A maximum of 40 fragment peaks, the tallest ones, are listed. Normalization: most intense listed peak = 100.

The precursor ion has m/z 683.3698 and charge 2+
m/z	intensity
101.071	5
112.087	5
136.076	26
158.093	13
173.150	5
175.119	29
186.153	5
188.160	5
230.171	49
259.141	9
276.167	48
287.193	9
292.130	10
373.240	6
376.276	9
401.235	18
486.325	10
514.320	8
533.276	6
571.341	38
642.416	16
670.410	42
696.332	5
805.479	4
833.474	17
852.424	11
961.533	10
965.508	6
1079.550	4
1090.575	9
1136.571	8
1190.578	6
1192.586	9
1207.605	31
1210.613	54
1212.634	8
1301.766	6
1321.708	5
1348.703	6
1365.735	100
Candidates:
1. [TMT6plex]-GNLGVYQETR (99%)
PTMs: a TMT 6/10/11-plex tag on the N-terminus | Formula: C56[13C]4H97N16[15N]O19 | Theoretical neutral mass: 1364.7251 Da | Share of listed intensity explained: 76% | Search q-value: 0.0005
Labelled peaks: precursor+ 1365.74, cleaved tag 230.17, y2+ 276.17, b5+ 670.41, b4+ 571.34, y1+ 175.12, imm(Y) 136.08, b2+ 401.24, b6+ 833.47, a5+ 642.42, y1-NH3+ 158.09, y7+ 852.42, int(YQ) 292.13, a3+ 486.33, b7+ 961.53, y2-NH3+ 259.14, b1+ 287.19, b8+ 1090.58, b3+ 514.32, a2+ 373.24, y8+ 965.51, y5+ 696.33, imm(Q) 101.07, imm(R-NH3) 112.09, y9+ 1079.55, a6+ 805.48

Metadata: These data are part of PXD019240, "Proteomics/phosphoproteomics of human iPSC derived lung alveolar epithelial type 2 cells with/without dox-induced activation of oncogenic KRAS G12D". The analysed material came from Homo sapiens. Proteins were proteolysed with trypsin. Which instrument? Q Exactive HF-X. Peaks come from MaxQuant's processed lists, in which most multiply charged fragments are given as 1+.